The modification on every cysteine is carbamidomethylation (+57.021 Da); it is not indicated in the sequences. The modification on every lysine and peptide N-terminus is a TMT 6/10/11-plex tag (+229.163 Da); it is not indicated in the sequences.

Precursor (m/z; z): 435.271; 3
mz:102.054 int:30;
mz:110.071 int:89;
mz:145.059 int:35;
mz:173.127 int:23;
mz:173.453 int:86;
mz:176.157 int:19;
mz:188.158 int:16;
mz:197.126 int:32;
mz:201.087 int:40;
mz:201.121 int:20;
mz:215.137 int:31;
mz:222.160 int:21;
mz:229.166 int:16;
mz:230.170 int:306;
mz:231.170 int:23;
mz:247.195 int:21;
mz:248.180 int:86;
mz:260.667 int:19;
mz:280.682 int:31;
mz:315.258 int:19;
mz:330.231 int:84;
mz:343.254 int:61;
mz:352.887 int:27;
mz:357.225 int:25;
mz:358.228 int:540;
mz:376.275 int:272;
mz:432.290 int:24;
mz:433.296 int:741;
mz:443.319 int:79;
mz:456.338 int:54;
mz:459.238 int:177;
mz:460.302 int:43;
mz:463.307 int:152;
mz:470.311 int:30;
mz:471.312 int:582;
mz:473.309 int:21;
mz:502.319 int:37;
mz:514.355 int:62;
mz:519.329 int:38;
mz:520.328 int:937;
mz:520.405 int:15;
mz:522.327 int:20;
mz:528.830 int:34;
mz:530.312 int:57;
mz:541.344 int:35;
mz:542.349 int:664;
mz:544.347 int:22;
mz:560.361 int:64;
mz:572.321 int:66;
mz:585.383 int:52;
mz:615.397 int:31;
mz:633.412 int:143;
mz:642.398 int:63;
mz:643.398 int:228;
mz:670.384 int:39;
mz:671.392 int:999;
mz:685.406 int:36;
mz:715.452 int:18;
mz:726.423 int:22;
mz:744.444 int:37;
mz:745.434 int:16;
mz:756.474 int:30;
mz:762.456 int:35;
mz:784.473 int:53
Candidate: QLAELSGK
How sure: 99%
Could also be: nothing close
Modified residues: only the fixed ones
Molecular formula: C52[13C]8H104N12[15N]2O17
Calculated mass: 1302.7913 Da
Bond coverage: 7 of 7
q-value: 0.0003
Residues whose order the peaks leave open: none
Annotated peaks: immonium E (102.054) | SG internal (145.059) | LS-CO internal (173.127) | AE internal (201.087) | LS internal (201.121) | tag ion (230.170) | y3++ (260.667) | a1 (330.231) | b1 (358.228) | y1 (376.275) | y2 (433.296) | a2 (443.319) | b2 (471.312) | y3-H2O (502.319) | a3 (514.355) | y3 (520.328) | b3 (542.349) | y4-H2O (615.397) | y4 (633.412) | a4 (643.398) | b4 (671.392) | y5-H2O (744.444) | y5-NH3 (745.434) | y5 (762.456) | b5 (784.473)

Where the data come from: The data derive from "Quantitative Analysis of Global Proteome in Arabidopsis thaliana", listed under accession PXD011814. Origin (species): Arabidopsis thaliana. Sample conditions: material: seedling. Proteins were subjected to digestion with trypsin. MS instrument: Q Exactive | fragmentation: HCD.